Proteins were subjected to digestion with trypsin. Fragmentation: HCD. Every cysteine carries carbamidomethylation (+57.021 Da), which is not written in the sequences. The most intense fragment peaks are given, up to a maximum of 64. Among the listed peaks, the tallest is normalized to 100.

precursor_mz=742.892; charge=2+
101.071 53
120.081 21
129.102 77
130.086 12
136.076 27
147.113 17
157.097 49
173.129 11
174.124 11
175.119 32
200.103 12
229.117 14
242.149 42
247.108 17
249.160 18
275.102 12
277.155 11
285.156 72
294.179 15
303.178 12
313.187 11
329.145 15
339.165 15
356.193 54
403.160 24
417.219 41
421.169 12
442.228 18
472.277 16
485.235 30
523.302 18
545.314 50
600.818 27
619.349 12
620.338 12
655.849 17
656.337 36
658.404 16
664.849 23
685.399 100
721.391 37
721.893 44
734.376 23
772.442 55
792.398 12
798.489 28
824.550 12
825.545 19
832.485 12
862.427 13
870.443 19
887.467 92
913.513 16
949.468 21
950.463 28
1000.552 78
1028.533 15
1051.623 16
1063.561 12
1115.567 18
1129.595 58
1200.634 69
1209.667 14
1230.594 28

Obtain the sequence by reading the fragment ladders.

Precursor: m/z 742.892; charge: 2+; neutral mass: 1483.769 Da.

We read the y series from the C-terminus, starting from water plus a proton (19.018):
y1 175.119: +156.101 = R
y2 303.178: +128.059 = Q
y3 417.219: +114.041 = N
y4 545.314: +128.095 = K
y5 658.404: +113.090 = L/I
y6 772.442: +114.038 = N
y7 887.467: +115.025 = D
y8 1000.552: +113.085 = L/I
y9 1129.595: +129.043 = E
y10 1200.634: +71.039 = A
From the last y ion to the intact peptide (MH+): 284.14 = perhaps F + H, or Q + R (order unknown)

Series: b; read from: N-terminus; start: a proton (1.007):
b(n) 157.097: +156.090 = perhaps R, or G + V (order unknown)
b(n) 285.156: +128.059 = Q
b(n) 356.193: +71.037 = A
b(n) 485.235: +129.042 = E

Partial sequence: [156.090]QAELDNLKNQR. Leu and Ile weigh the same, so both are written L.

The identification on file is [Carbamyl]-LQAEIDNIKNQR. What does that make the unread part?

Gap 156.090 -> [Carbamyl]-L (156.090)
The peptide's calculated mass is 1483.774 Da.

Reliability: firm
Ion assignments:
101.07  imm. Q
129.10  a1
157.10  b1
175.12  y1
200.10  internal QA
229.12  internal ID
285.16  b2
303.18  y2
329.15  internal QAE
339.17  b3-NH3
356.19  b3
417.22  y3
442.23  internal QAEI
485.24  b4
545.31  y4
600.82  y10++
656.34  y11-NH3++
658.40  y5
664.85  y11++
734.38  prec-NH3++
772.44  y6
870.44  y7-NH3
887.47  y7
1000.55  y8
1129.60  y9
1200.63  y10
Another precursor seems to contribute: EYQISAGDFPEVK, 2+, precursor 741.86. Ions: y1 147.11, b3 421.17, y4 472.28, y5 619.35, y8 862.43, y9 949.47